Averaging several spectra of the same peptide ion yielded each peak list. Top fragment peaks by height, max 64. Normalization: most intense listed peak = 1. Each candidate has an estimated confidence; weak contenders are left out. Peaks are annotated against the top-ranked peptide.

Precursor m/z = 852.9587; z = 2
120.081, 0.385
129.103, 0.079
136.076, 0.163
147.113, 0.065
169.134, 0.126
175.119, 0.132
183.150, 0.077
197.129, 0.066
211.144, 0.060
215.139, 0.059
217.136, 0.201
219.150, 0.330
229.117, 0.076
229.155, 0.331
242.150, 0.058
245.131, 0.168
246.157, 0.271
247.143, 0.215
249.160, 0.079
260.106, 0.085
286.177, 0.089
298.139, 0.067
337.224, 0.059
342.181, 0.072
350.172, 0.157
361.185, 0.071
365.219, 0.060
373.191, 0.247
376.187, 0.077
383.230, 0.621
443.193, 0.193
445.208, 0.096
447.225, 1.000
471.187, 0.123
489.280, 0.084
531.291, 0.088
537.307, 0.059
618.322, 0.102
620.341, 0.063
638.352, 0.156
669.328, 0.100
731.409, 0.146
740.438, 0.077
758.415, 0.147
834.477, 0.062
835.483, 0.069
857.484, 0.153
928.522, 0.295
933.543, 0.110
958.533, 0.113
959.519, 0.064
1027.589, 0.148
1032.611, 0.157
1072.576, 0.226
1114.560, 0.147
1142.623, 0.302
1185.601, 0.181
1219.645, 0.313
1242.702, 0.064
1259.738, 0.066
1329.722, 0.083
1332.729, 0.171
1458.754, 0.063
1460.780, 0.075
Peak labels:
| m/z | ion |
|---|---|
| 175.119 | y1 |
| 489.280 | y4 |
| 618.322 | y5 |
| 731.409 | y6 |
| 958.533 | y8 |
| 1072.576 | y9 |
| 1219.645 | y10 |
| 1332.729 | y11 |
| 1460.780 | y12 |
| 245.131 | b2 |
| 373.191 | b3 |
| 217.136 | a2 |
| 342.181 | internal NNL |
| 120.081 | F immonium |
Putative peptide: LMQLFNNLLENSLR
Assignment confidence: 99%
Could also be: none close
Chemical formula: C75H125N21O22S
Monoisotopic mass: 1703.9029 Da
Share of listed intensity explained: 25%
Organism: Escherichia coli

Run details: Biological source: Escherichia coli. The spectra were recorded with HCD fragmentation.